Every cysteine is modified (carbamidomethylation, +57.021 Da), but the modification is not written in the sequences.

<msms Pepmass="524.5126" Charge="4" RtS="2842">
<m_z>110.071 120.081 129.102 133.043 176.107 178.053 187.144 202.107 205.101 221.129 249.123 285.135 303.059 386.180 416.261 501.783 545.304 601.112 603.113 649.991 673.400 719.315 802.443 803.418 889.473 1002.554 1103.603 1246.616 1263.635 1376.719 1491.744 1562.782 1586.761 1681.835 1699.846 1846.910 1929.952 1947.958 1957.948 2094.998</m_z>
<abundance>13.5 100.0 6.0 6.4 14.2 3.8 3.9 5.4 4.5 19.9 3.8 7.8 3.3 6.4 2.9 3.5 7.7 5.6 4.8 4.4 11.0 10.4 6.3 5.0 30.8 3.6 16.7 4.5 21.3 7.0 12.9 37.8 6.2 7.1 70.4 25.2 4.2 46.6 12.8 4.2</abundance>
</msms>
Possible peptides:
* FTFHADICTLSEKERQI: almost certain
Cleavages seen: 14 of 16; From protein: Albumin (ALB, P02768); Residues: 531-547; Species: Homo sapiens; Stretches of unproven order: R15-I17
Peak assignments:
- immonium H, 110.071
- immonium F, 120.081
- immonium C(cam), 133.043
- a2, 221.129
- b2, 249.123
- FH internal, 285.135
- TFH internal, 386.180
- y3, 416.261
- y8++, 501.783
- y4, 545.304
- y16+++, 649.991
- y5, 673.400
- b6, 719.315
- y6, 802.443
- y7, 889.473
- y8, 1002.554
- y9, 1103.603
- y10-NH3, 1246.616
- y10, 1263.635
- y11, 1376.719
- y12, 1491.744
- y13, 1562.782
- y14-H2O, 1681.835
- y14, 1699.846
- y15, 1846.910
- y16-H2O, 1929.952
- y16, 1947.958

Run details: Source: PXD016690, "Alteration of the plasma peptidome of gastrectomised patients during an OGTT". Species of origin: Homo sapiens. Experimental condition: material: blood plasma; extract: acetonitrile precipitation and HLB solid-phase extraction (peptides). These are peptides measured without any protease digest. The experiment used Q Exactive as its mass spectrometer.